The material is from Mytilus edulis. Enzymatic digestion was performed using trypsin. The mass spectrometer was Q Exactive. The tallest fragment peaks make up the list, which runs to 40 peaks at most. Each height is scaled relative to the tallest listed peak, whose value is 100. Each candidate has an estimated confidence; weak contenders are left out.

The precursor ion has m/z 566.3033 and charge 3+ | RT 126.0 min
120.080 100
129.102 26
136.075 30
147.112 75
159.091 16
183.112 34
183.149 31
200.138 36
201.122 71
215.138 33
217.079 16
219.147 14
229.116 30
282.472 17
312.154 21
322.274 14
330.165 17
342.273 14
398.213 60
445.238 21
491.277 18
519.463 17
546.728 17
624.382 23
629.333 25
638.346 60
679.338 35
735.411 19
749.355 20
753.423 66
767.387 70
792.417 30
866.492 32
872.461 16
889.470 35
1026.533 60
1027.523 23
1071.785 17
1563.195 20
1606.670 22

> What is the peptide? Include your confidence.
LDLSEIC[Carbamidomethyl]LELLHNK
Confidence: 0.99

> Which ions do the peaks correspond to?
129.102 [y1-H2O]; 147.112 [y1]; 201.122 [a2]; 217.079 [internal SE]; 229.116 [b2]; 312.154 [internal LSE-H2O]; 330.165 [internal LSE]; 398.213 [y3]; 624.382 [y5]; 735.411 [y6-H2O]; 753.423 [y6]; 767.387 [b13-NH3^2+]; 792.417 [y13^2+]; 1026.533 [y8]